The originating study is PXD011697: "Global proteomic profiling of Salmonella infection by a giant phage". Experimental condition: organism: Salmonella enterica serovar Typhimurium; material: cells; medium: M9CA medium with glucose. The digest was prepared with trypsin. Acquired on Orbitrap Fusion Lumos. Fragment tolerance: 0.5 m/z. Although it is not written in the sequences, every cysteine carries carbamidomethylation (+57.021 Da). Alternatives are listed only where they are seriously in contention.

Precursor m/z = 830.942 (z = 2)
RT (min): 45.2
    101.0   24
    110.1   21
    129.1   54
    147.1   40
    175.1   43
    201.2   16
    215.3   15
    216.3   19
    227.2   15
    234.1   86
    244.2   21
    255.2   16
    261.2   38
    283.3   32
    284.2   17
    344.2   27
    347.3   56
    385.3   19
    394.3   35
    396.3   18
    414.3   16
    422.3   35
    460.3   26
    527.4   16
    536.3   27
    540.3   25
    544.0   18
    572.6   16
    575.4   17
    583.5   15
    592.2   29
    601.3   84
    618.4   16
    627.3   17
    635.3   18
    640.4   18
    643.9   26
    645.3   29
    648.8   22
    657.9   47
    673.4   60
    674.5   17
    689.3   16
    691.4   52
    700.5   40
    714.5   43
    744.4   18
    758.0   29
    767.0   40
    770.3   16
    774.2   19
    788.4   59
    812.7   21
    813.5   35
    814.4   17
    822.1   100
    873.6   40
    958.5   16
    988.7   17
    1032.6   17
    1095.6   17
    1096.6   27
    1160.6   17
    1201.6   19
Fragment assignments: 110.1 -> H immonium, 129.1 -> y1-H2O, 147.1 -> y1, 216.3 -> y2-H2O, 234.1 -> y2, 347.3 -> y3, 422.3 -> b5, 460.3 -> y4, 536.3 -> b7, 544.0 -> b12²⁺, 575.4 -> y5, 601.3 -> b13²⁺, 657.9 -> b14²⁺, 673.4 -> b8, 674.5 -> b8 M+1, 714.5 -> b15²⁺, 758.0 -> b16²⁺, 770.3 -> b9-H2O, 788.4 -> b9, 822.1 -> p-H2O²⁺, 873.6 -> y8, 958.5 -> b11, 988.7 -> y9, 1201.6 -> b13
Possible peptides:
- LGGGHGGHN[+0.9840]GLKDIISK	0.99
Modifications: deamidation on N9
Monoisotopic mass: 1659.8693 Da
Intensity explained: 50%
Order not shown by the fragments: L1-H5, G10-L11